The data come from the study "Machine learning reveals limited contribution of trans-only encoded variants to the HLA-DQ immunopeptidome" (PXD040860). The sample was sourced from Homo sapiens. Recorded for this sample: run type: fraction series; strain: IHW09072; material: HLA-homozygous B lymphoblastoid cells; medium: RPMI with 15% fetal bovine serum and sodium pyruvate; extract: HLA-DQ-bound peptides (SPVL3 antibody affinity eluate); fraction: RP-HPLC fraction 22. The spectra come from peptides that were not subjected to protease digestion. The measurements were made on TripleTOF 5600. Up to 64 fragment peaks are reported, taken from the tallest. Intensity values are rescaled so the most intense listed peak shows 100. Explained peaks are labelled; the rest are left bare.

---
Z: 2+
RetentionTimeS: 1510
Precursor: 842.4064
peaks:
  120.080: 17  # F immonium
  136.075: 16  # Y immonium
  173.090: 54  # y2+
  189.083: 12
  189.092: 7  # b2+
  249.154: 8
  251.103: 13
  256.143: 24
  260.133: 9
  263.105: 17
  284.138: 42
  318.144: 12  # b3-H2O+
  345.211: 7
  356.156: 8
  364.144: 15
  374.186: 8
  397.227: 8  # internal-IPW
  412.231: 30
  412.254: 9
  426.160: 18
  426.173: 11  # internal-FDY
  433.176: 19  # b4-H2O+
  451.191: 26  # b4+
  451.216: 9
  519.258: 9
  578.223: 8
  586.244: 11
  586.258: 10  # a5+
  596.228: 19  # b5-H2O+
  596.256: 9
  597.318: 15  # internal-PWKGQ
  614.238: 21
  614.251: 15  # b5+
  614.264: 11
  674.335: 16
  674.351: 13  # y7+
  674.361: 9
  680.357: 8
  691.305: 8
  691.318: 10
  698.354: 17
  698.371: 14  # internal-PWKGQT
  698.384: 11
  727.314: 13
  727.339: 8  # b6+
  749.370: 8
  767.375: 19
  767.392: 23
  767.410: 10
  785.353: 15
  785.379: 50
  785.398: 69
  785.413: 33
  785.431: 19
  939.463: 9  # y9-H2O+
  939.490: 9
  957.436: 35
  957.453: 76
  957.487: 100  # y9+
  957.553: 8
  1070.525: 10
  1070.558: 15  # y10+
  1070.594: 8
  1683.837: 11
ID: STFDYIPWKGQTSPG - 0.90
Molecular formula: C78H110N18O24
Matched intensity: 33%
Backbone bonds with an ion: 6 of 14
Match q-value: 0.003
Protein: Lymphocyte antigen 75 (LY75, O60449)
Protein positions: 1472-1486
Taxon: Homo sapiens
Precursor neutral mass: 1682.798 Da
Residues whose order the peaks leave open: S1-T2, F3-D4, P7-W8, K9-S13, P14-G15